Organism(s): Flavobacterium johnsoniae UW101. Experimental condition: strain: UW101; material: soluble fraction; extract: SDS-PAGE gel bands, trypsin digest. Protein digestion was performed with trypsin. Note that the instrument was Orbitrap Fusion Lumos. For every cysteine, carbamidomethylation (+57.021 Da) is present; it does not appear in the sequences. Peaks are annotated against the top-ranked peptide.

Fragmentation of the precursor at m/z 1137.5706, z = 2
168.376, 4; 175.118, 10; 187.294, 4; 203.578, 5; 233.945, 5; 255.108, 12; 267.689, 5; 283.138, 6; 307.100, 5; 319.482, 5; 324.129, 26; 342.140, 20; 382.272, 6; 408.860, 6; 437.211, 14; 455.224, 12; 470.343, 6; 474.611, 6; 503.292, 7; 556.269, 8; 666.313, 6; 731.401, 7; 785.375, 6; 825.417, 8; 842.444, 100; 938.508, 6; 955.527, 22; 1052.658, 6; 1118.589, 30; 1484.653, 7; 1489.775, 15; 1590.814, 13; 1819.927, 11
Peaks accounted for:
842.444,y7
1118.589,y9
324.129,b3-H2O
955.527,y8
342.140,b3
1489.775,y13
437.211,b4-H2O
1590.814,y14
255.108,b2
455.224,b4
1819.927,y16
175.118,y1
556.269,b5
825.417,y7-NH3
503.292,y4
666.313,b6-H2O
785.375,b7
938.508,y8-NH3
Peptide candidates:
  [Delta:H(2)C(2)]-NNSITQTGTNVYLPQNSQLR - 0.90
Monoisotopic mass: 2273.1400 Da
Intensity explained: 80%
Bonds covered: 11 of 19
Source protein: Endonuclease/exonuclease/phosphatase (Fjoh_0074, A5FNW0)
Protein positions: 169-188
Order not shown by the fragments: N1-N2, G8-V11, P14-N16, S17-L19